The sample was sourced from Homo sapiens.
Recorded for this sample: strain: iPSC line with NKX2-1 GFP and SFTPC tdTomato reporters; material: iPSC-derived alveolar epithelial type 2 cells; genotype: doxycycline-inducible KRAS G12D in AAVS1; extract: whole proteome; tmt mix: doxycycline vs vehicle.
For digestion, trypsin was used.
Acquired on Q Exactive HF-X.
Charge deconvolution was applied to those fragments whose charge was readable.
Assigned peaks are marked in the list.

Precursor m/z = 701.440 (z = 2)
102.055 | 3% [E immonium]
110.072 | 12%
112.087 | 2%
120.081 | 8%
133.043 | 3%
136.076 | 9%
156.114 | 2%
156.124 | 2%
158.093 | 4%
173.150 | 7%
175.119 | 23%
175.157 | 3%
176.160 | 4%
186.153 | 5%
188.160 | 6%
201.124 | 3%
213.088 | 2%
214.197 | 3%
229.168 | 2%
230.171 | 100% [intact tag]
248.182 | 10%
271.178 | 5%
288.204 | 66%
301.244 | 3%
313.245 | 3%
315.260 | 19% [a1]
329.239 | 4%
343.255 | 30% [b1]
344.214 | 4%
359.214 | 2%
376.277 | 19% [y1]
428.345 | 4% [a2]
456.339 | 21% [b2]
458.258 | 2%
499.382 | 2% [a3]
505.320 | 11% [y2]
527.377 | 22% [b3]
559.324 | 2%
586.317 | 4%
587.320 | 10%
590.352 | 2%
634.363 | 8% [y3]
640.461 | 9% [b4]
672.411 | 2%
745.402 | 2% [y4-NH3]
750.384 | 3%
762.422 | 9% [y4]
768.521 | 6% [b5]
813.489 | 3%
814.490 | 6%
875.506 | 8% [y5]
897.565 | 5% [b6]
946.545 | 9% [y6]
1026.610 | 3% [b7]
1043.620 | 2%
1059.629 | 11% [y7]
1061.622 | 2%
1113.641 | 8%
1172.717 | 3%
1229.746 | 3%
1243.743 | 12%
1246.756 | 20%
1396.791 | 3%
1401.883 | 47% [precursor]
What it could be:
  (tmt)-LLALQEEK(tmt) | high, 99%
PTMs: a TMT 6/10/11-plex tag on the N-terminus and a TMT 6/10/11-plex tag on K8
Backbone bonds with an ion: 7 of 7
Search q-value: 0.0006
Source protein: G protein pathway suppressor 2 (GPS2, Q13227)